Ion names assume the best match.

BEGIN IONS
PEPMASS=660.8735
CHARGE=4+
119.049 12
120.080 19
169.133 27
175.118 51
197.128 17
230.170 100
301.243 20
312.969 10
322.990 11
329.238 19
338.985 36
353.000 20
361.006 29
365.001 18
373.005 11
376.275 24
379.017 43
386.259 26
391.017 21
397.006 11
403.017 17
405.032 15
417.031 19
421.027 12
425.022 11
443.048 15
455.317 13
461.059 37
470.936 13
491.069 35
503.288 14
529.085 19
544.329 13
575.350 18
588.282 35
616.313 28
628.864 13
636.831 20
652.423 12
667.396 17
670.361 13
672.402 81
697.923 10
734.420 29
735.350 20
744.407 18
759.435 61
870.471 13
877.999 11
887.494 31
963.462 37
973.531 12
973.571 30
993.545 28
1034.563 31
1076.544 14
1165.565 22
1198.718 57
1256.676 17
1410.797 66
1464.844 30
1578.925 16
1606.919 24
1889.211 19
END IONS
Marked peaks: 120.080: imm F; 175.118: y1; 230.170: tag ion; 470.936: b8+++; 503.288: b9+++; 575.350: y5; 667.396: internal PK(+229.16)PD; 672.402: y6; 744.407: b4; 759.435: y7; 870.471: y8-NH3; 887.494: y8; 1034.563: y9; 1198.718: b6; 1410.797: b8; 1578.925: a10; 1606.919: b10
Candidate: QEEK(+229.16)PK(+229.16)PDPVFQSPSTVLR
Posterior probability: 99%
Modified residues: a TMT 6/10/11-plex tag on K4 and a TMT 6/10/11-plex tag on K6; Molecular formula: C113[13C]8H196N28[15N]2O35; Precursor error: -1.5 ppm; Bonds covered: 10 of 18; From protein: Eukaryotic translation initiation factor 4 gamma 3 (Eif4g3, Q80XI3); Position in protein: 218-236; Protein's organism: Mus musculus; Observed mass: 2639.465 Da; Order taken from the database: Q1-K4, P5-K6, P7-D8, S15-L18

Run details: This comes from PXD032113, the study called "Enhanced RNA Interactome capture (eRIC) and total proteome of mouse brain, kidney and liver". Origin (species): Mus musculus. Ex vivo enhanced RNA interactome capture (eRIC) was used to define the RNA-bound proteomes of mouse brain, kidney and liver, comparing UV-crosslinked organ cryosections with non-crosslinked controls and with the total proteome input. The enzyme used for digestion was trypsin. Instrument of acquisition: Orbitrap Fusion Lumos.